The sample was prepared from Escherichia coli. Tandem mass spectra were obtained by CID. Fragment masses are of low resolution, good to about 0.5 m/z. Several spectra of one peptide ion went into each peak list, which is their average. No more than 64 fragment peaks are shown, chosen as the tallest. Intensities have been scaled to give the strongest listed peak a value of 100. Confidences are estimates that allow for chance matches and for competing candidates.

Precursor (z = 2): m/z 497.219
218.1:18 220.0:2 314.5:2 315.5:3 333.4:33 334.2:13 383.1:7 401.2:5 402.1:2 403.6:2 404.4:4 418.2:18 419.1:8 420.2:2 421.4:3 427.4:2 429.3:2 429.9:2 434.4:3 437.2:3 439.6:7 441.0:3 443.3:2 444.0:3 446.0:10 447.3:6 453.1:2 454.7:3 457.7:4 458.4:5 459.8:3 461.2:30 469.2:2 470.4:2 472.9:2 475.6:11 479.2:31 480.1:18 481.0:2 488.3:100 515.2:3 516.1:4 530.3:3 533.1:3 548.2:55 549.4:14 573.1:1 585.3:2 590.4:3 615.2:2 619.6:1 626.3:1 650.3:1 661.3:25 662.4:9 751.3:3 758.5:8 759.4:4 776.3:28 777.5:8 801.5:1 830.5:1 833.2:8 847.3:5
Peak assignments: 488.3: precursor-18^2, 548.2: y6, 461.2: y5, 776.3: y8 or b8, 661.3: y7, 218.1: y2 or b2, 418.2: a4, 446.0: b4, 662.4: y7+i, 847.3: b9, 533.1: b5, 530.3: y6-18, 515.2: b5-18
Candidate sequences: {"C(cam)GDISGADAK": 0.99}
PTMs: carbamidomethylation on C1
Elemental formula: C38H64N12O17S
Intensity explained: 54%
Backbone bonds with an ion: 4 of 9
Protein match: Glutamate--cysteine ligase (gshA, P0A6W9)